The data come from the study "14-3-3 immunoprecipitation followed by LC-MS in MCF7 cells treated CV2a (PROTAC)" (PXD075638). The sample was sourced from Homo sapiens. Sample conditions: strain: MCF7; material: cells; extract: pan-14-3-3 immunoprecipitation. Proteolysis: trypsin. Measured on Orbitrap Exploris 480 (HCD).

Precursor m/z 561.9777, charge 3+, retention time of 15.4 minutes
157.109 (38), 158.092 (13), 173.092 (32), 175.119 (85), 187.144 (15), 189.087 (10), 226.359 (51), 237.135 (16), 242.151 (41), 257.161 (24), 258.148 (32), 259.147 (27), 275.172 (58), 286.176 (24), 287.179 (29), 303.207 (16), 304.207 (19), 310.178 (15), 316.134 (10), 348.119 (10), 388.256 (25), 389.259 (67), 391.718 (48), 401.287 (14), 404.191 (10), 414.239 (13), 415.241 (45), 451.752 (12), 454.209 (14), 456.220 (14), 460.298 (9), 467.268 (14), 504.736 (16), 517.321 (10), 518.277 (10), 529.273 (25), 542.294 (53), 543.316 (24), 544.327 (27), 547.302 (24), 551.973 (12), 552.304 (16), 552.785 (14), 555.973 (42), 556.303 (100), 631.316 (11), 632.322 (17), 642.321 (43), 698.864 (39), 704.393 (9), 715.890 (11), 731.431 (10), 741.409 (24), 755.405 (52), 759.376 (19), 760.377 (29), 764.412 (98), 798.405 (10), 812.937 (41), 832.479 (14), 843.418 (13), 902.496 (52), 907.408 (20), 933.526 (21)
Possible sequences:
1) RPTSSPRPTSSELLR - 99%
Elemental formula: C70H122N24O24 | Monoisotopic mass: 1682.9064 Da | Matched intensity: 40% | Backbone bonds with an ion: 8 of 14 | Precursor neutral mass: 1682.911 Da
Ion assignments: 175.119 (y1 +R); 401.287 (y3 +LL); 704.393 (y6 +SSE); 902.496 (y8 +PT); 451.752 (y8²⁺); 715.890 (y13²⁺); 764.412 (y14²⁺ +P); 529.273 (b5); 391.718 (b7²⁺ +PR); 642.321 (b12²⁺); 698.864 (b13²⁺ +L); 755.405 (b14²⁺ +L); 157.109 (y1-H2O); 158.092 (y1-NH3); 237.135 (b2-NH3); 555.973 (p-H2O³⁺); 556.303 (p-NH3³⁺)